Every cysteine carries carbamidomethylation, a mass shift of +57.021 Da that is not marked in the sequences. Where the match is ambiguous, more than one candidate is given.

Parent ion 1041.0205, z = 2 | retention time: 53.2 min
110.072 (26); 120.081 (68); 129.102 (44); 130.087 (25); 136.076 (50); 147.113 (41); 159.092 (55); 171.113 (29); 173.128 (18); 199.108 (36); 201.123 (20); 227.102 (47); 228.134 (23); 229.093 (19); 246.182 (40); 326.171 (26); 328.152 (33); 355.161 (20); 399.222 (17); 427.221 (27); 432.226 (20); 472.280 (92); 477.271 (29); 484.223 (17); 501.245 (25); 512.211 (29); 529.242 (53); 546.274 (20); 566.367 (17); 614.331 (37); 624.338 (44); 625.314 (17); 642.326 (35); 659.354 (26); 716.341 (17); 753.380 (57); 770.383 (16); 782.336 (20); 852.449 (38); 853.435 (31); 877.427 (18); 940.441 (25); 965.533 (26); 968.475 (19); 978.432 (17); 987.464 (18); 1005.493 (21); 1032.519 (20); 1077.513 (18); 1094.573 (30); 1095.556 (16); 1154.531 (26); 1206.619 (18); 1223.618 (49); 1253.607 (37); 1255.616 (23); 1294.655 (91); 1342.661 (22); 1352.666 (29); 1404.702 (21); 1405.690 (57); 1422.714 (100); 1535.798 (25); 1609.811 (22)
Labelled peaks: y1+ 147.113, y2+ 246.182, y5+ 477.271, y6+ 624.338, y7+ 753.380, y8+ 852.449, y9+ 965.533, y10+ 1094.573, y11+ 1223.618, y12+ 1294.655, y13+ 1422.714, y14+ 1535.798, b4+ 432.226, b5+ 546.274, b6+ 659.354, y1-H2O+ 129.102, y1-NH3+ 130.087, y13-H2O+ 1404.702, y13-NH3+ 1405.690, b5-NH3+ 529.242, b6-NH3+ 642.326, b7-NH3+ 770.383, parent-NH3++ 1032.519, int GL 171.113, int LN 228.134, int NN 229.093, Imm-F 120.081
Peptide matches: {"FGLNNIQAEELVEFSSGVK": "90%"}
PTMs: none
Calculated monoisotopic mass: 2080.0477 Da
Explained intensity: 51%
Backbone bonds with an ion: 13 of 18
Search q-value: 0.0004
Organism: Saccharomyces cerevisiae
Neutral mass: 2080.026 Da
Cleavage: one end was not made by the enzyme
Order not fixed by the main ion series: F1-N4, S15-G17

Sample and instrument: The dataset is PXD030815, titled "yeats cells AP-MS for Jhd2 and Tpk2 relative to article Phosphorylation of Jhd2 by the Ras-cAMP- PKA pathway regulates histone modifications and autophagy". The material is from Saccharomyces cerevisiae. The sample: material: affinity-purified protein complexes from cell lysate; medium: YPD rich medium; time: grown to OD600 1.0; extract: anti-FLAG or IgG bead affinity purification, on-bead trypsin digest. Proteins were cut into peptides with trypsin. Instrument = Q Exactive HF; fragmentation = HCD.